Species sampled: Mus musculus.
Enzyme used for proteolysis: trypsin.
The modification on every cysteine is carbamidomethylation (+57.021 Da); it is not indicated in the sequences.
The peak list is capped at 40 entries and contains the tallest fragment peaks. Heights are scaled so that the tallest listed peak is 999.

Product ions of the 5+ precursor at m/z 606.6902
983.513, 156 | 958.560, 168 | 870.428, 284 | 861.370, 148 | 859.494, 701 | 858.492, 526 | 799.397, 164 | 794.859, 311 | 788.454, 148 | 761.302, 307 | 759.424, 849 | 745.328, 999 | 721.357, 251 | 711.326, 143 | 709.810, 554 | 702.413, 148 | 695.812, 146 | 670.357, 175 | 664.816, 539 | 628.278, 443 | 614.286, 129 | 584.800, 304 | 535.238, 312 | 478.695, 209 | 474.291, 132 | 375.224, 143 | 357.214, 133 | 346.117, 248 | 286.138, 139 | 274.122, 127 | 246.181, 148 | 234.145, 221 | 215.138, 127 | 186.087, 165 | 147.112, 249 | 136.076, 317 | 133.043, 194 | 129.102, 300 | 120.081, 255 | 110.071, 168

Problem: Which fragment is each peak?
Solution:
m/z 147.112: y1 +K
m/z 234.145: y2 +S
m/z 670.357: y6
m/z 799.397: y7 +E
m/z 870.428: y8 +A
m/z 983.513: y9 +L
m/z 584.800: y11++ +GQ
m/z 664.816: y12++ +C
m/z 721.357: y13++ +L
m/z 478.695: b9++
m/z 535.238: b10++ +L
m/z 628.278: b11++ +W
m/z 709.810: b12++ +Y
m/z 745.328: b13++ +A
m/z 794.859: b14++ +V
m/z 129.102: y1-H2O
m/z 186.087: int(GQ)
m/z 274.122: int(LC)
m/z 346.117: int(CGQ)
m/z 110.071: Imm-H
m/z 133.043: Imm-C(cam)
m/z 136.076: Imm-Y

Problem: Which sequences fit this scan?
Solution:
- KGDESAACHLWYAVLCGQLAEHEGISK: 99%
Likely interfering peptide: MSINAEDVVVGDLVEVK (3+), giving y2 246.181, y3 375.224, y4 474.291, y7 759.424, y8 858.492